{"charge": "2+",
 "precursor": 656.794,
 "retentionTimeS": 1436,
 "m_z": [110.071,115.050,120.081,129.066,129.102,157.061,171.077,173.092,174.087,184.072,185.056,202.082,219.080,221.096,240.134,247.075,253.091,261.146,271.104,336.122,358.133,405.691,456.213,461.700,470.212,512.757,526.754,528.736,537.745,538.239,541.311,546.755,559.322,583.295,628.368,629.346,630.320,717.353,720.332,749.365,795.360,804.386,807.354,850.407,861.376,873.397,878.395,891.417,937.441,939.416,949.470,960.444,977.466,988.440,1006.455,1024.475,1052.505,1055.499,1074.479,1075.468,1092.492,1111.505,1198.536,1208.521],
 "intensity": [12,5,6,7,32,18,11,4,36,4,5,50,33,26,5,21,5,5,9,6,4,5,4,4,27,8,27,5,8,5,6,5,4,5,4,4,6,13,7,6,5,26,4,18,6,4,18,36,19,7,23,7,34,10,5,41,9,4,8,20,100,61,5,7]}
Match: NSSSSTRSAVDMA (prob. 0.99)
Modified residues: none | Monoisotopic mass: 1311.5725 Da | Bonds covered: 11 of 12 | Protein's organism: Homo sapiens | Neutral mass: 1311.573 Da
Matched peaks: 174.087 = a_2+; 184.072 = b_2-H2O+; 185.056 = b_2-NH3+; 202.082 = b_2+; 219.080 = int(DM-CO); 221.096 = y_2+; 247.075 = int(DM); 271.104 = b_3-H2O+; 336.122 = y_3+; 358.133 = b_4-H2O+; 537.745 = b_11-H2O++; 538.239 = b_11-NH3++; 546.755 = b_11++; 720.332 = b_7+; 749.365 = y_7+; 807.354 = b_8+; 850.407 = y_8+; 861.376 = b_9-NH3+; 878.395 = b_9+; 937.441 = y_9+; 949.470 = a_10+; 960.444 = b_10-NH3+; 977.466 = b_10+; 1006.455 = y_10-H2O+; 1024.475 = y_10+; 1074.479 = b_11-H2O+; 1075.468 = b_11-NH3+; 1092.492 = b_11+; 1111.505 = y_11+; 1198.536 = y_12+

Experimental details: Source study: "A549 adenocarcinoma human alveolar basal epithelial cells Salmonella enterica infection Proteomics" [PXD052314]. Species in the dataset: Escherichia coli and Homo sapiens. Take into account that no protease digestion was applied to these peptides. Fragmentation was carried out by HCD, with Orbitrap Exploris 480 as the instrument.